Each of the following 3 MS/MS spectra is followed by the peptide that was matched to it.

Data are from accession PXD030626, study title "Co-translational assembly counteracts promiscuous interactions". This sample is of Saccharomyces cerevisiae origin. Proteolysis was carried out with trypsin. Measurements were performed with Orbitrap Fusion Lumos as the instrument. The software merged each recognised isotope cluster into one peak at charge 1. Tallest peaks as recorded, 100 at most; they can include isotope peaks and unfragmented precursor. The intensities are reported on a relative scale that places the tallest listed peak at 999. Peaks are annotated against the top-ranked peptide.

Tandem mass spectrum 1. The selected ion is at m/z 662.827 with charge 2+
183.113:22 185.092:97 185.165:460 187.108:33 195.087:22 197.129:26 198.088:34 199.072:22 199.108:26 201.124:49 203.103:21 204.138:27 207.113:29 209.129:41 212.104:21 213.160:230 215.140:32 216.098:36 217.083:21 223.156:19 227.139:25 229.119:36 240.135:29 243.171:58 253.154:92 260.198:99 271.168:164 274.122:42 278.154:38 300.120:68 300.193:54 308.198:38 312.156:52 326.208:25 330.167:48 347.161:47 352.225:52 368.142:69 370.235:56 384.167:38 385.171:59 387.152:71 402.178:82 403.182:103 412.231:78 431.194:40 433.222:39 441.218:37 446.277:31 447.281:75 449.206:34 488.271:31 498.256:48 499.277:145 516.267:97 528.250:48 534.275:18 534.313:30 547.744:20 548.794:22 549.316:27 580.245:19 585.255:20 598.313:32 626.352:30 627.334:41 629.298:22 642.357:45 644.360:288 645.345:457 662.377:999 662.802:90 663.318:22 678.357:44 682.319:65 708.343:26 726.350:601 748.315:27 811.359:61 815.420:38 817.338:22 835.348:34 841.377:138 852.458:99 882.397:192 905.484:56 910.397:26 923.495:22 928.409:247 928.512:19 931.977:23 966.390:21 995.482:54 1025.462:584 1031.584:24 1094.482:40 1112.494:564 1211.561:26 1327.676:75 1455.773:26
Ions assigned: 278.154 = y2 +MK, 441.218 = y3 +Y, 528.250 = y4 +S, 629.298 = y5 +T, 726.350 = y6 +P, 841.377 = y7 +D, 928.409 = y8 +S, 1025.462 = y9 +P, 1112.494 = y10 +S, 1211.561 = y11 +V, 213.160 = b2 +LV, 300.193 = b3 +S, 708.343 = y6-H2O, 910.397 = y8-H2O, 1094.482 = y10-H2O, 547.744 = y10-H2O^2+, 185.165 = a2, 185.092 = internal SP, 187.108 = internal VS, 199.108 = internal PT, 300.120 = internal PSD, 387.152 = internal SPSD, 449.206 = internal PTSY, 580.245 = internal PTSYM, 585.255 = internal PSDPTS
Top candidate: LVSPSDPTSYMK (confidence 99%)
PTMs: none | Calculated monoisotopic mass: 1323.6381 Da | Precursor neutral mass: 1323.639 Da

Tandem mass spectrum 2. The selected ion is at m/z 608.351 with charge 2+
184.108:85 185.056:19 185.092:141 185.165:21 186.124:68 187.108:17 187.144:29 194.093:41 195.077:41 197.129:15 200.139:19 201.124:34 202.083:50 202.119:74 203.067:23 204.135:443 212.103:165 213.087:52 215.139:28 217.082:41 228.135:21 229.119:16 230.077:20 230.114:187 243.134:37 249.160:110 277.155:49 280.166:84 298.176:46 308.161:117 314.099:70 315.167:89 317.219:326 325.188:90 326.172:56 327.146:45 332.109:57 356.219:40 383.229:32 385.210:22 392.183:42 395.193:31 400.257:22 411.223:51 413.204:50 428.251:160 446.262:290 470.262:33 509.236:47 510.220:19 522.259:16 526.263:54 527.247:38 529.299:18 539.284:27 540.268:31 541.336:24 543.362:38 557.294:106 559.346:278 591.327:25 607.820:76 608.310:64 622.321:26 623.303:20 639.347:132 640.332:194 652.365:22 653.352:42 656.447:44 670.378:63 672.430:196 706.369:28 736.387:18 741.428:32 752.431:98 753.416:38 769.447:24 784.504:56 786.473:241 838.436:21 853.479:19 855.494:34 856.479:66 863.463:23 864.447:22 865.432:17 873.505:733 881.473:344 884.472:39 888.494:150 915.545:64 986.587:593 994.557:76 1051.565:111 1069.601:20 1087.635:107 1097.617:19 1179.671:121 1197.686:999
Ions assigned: 204.135 = y2 +GK, 317.219 = y3 +I, 446.262 = y4 +E, 559.346 = y5 +L, 672.430 = y6 +L, 786.473 = y7 +N, 873.505 = y8 +S, 986.587 = y9 +I, 1087.635 = y10 +T, 230.114 = b2 +QT, 186.124 = y2-H2O, 187.108 = y2-NH3, 428.251 = y4-H2O, 541.336 = y5-H2O, 769.447 = y7-NH3, 855.494 = y8-H2O, 856.479 = y8-NH3, 212.103 = b2-H2O, 213.087 = b2-NH3, 325.188 = b3-H2O, 326.172 = b3-NH3, 413.204 = b4-NH3, 526.263 = b5-H2O, 527.247 = b5-NH3, 639.347 = b6-H2O, 640.332 = b6-NH3, 752.431 = b7-H2O, 753.416 = b7-NH3, 881.473 = b8-H2O, 994.557 = b9-H2O, 202.119 = a2, 187.144 = internal TI-CO, 197.129 = internal TI-H2O, 200.139 = internal NL-CO, 201.124 = internal IS, 202.083 = internal SN, 215.139 = internal TI, 228.135 = internal NL, 243.134 = internal LE, 315.167 = internal ISN, 356.219 = internal LLE, 470.262 = internal NLLE
Top candidate: QTISNLLEIGK (confidence 99%)
PTMs: none | Calculated monoisotopic mass: 1214.6871 Da | Precursor neutral mass: 1214.687 Da

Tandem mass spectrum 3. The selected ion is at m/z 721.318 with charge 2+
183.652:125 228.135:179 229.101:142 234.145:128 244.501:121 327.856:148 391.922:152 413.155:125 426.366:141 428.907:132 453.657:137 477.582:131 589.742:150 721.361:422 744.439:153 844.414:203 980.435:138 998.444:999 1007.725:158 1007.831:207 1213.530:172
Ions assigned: 234.145 = y2 +SK, 998.444 = y9, 1213.530 = y11 +SQ, 229.101 = b2 +MP, 980.435 = y9-H2O
Top candidate: MPSQPTYSNSDSK (confidence 90%)
PTMs: none | Calculated monoisotopic mass: 1440.6191 Da | Precursor neutral mass: 1440.621 Da